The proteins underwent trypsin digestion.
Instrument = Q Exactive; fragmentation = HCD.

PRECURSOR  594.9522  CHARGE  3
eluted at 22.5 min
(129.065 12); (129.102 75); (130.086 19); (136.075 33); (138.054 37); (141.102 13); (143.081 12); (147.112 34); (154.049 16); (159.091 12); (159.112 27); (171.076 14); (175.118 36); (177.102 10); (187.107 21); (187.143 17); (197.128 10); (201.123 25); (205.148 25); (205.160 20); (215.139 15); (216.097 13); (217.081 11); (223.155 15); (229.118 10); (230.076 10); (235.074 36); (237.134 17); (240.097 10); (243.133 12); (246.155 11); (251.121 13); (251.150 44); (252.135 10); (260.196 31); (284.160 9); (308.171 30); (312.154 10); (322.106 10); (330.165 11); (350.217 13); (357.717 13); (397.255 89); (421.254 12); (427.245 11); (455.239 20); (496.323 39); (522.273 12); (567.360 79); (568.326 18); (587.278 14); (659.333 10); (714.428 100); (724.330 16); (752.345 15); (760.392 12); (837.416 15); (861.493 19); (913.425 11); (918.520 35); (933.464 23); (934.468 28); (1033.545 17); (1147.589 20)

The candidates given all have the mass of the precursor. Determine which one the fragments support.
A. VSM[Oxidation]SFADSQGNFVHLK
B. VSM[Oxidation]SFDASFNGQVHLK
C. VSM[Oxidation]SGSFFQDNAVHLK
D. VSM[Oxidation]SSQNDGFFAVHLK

The answer is D, VSM[Oxidation]SSQNDGFFAVHLK.

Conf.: 99%
Assignments: 129.102 is y1-H2O | 130.086 is y1-NH3 | 147.112 is y1 | 159.112 is a2 | 187.107 is b2 | 260.196 is y2 | 308.171 is AVH internal | 322.106 is SM[Oxidation]S internal | 350.217 is VHL internal | 357.717 is y6++ | 397.255 is y3 | 421.254 is AVHL internal | 455.239 is FAVH internal | 496.323 is y4 | 567.360 is y5 | 714.428 is y6 | 861.493 is y7 | 918.520 is y8 | 1033.545 is y9 | 1147.589 is y10